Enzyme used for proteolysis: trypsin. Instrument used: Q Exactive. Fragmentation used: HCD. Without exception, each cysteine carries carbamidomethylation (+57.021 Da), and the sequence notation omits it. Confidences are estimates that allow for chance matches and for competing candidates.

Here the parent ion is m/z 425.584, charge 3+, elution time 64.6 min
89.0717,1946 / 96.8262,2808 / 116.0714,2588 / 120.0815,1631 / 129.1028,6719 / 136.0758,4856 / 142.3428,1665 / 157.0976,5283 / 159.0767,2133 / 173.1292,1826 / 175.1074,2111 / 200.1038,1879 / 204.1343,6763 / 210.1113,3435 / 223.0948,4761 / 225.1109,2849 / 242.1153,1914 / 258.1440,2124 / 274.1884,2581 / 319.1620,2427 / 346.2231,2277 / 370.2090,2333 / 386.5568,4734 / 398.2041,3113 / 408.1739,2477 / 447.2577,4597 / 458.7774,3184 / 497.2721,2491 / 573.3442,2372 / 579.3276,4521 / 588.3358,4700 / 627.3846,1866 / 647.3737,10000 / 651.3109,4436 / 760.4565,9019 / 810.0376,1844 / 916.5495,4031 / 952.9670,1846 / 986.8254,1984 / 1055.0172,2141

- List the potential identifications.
  VGTTGVITVKDGK, probability 99%

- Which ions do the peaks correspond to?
  a2 (129.1028); b2 (157.0976); internal GT (159.0767); y2 (204.1343); b3 (258.1440); y3 (319.1620); b5-H2O (398.2041); y4 (447.2577); y9^2+ (458.7774); b6-H2O (497.2721); y12-H2O^2+ (579.3276); y12^2+ (588.3358); y6 (647.3737); y7 (760.4565); y9 (916.5495)